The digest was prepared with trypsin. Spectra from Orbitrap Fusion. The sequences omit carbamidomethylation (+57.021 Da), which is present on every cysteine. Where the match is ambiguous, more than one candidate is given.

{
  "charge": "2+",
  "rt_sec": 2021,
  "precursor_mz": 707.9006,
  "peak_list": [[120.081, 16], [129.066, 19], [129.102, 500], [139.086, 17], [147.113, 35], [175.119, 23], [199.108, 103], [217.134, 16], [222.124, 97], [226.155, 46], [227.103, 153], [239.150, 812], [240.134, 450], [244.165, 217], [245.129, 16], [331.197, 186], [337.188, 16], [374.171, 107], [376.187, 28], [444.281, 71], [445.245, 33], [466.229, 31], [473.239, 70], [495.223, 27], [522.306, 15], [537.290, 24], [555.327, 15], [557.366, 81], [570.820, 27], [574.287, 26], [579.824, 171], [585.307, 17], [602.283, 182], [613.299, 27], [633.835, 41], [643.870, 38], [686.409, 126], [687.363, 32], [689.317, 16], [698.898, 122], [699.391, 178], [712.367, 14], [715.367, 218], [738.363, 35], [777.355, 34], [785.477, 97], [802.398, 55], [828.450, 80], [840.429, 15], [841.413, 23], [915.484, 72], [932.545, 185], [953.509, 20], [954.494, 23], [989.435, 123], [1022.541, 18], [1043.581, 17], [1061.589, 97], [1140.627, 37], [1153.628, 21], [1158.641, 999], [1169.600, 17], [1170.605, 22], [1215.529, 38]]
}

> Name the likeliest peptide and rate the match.
QKPEFVEIISPK
Est. probability: 0.99

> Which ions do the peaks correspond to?
147.11	y1
244.17	y2
331.20	y3
444.28	y4
557.37	y5
686.41	y6
785.48	y7
932.55	y8
1061.59	y9
1158.64	y10
579.82	y10++
643.87	y11++
129.10	y1-H2O
226.16	y2-H2O
1043.58	y9-H2O
1140.63	y10-H2O
570.82	y10-H2O++
239.15	b2-H2O
240.13	b2-NH3
337.19	b3-NH3
466.23	b4-NH3
613.30	b5-NH3
712.37	b6-NH3
840.43	b7-H2O
841.41	b7-NH3
953.51	b8-H2O
954.49	b8-NH3
1153.63	b10-H2O
698.90	prec-H2O++
699.39	prec-NH3++
199.11	int(PE-CO)
227.10	int(PE)
374.17	int(PEF)
376.19	int(EFV)
473.24	int(PEFV)
602.28	int(PEFVE)
715.37	int(PEFVEI)
120.08	F immonium